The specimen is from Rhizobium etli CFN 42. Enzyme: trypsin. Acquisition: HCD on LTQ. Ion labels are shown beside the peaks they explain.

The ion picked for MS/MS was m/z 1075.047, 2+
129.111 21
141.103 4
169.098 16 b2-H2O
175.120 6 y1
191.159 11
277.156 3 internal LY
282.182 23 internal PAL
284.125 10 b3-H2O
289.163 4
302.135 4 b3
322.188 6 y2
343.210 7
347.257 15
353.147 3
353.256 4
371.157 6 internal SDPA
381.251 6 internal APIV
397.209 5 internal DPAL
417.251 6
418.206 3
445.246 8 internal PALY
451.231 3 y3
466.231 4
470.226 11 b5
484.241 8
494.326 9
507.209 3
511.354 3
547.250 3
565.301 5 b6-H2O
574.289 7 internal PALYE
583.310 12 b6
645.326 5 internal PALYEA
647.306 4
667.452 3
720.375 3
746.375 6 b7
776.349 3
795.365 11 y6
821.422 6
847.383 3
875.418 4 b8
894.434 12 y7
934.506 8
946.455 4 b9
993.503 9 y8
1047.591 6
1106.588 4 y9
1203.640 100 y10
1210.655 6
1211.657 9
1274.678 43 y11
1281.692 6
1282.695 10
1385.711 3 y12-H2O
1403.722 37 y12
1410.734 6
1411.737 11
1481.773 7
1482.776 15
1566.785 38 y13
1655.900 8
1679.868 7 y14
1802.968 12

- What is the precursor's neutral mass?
  Taking the proton mass 1.00728 off the m/z and then multiplying by 2 gives 2148.079 Da.

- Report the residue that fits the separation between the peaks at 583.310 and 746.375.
  Gap: 163.065 | Match: tyrosine (Y) | Residue mass: 163.063

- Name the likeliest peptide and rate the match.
  #1 VSDPALYEAPIVVTNEEFR (0.99)

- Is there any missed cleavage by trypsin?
  No, none.